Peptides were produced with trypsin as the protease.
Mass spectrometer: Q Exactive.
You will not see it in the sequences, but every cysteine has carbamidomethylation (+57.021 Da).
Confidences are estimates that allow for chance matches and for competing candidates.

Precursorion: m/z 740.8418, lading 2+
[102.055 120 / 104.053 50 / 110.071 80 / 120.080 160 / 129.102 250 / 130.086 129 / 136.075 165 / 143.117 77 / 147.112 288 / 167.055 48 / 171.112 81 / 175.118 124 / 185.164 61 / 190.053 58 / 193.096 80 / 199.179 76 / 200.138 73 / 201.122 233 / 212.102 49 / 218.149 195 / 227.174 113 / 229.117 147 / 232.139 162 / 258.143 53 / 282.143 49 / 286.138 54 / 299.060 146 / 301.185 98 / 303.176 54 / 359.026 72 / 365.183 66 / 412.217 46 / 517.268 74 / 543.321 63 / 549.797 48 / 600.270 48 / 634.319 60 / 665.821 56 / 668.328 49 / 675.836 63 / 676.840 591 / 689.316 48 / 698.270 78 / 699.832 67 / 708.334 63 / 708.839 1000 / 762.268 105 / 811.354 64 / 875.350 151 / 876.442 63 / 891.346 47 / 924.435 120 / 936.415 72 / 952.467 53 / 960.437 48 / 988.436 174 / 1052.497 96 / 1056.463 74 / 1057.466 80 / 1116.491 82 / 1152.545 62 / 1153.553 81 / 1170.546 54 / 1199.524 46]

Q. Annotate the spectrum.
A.
147.112: y1 +K
218.149: y2 +A
365.183: y3 +M[Oxidation]
190.053: b1 +[Acetyl]-M[Oxidation]
762.268: b6
875.350: b7 +L
988.436: b8 +I
1116.491: b9 +Q
129.102: y1-18
130.086: y1-17
200.138: y2-18
201.122: y2-17
301.185: y3-64
698.270: b6-64
811.354: b7-64
924.435: b8-64
1052.497: b9-64
1199.524: b10-64
960.437: a8
708.839: precursor-64^2
286.138: internal GDL
102.055: immonium E
104.053: immonium M

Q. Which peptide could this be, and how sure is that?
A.
* [Acetyl]-M[Oxidation]EDRGDLIQM[Oxidation]AK (99%)

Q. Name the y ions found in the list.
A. y1, y2 and y3.